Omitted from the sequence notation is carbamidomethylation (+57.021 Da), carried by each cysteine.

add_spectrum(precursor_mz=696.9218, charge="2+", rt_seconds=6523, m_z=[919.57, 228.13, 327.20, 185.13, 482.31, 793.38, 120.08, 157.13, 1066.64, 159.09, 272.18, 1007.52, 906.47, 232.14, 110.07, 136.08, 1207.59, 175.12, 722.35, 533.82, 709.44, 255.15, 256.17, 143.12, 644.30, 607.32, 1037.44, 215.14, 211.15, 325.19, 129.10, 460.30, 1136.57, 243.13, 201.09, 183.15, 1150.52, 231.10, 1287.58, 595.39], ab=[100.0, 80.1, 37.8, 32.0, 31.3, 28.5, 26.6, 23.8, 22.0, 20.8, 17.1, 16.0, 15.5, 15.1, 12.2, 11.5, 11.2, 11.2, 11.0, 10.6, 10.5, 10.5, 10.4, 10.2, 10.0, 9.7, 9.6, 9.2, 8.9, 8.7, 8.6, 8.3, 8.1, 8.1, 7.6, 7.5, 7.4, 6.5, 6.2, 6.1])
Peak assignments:
m/z 120.08: imm. F
m/z 175.12: y1
m/z 183.15: int(PI-28)
m/z 211.15: int(PI)
m/z 228.13: b2
m/z 325.19: int(PIN)
m/z 327.20: b3
m/z 482.31: y4
m/z 533.82: y9^2+
m/z 595.39: y5
m/z 709.44: y6
m/z 919.57: y8
m/z 1066.64: y9
Call: LNVFPINIPPLR
Estimated probability: 98%
Theoretical neutral mass: 1391.8289 Da
Error: +0.1 ppm
Cleavages seen: 7 of 11
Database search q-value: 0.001
Precursor neutral mass: 1391.829 Da
Stretches of unproven order: L1-N2, P5-I6, P9-L11
Probable co-eluting peptide: ALAETIADFLDGR [z=2] - b2 185.13, y2 232.14, b3 256.17, y5 607.32, y6 722.35, y7 793.38, y8 906.47, y9 1007.52, y10 1136.57, y11 1207.59

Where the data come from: organism=Methylocystis hydrogenophila. The sample: strain: SC2; material: cells. Peptides were produced with trypsin as the protease. The instrument was Q Exactive.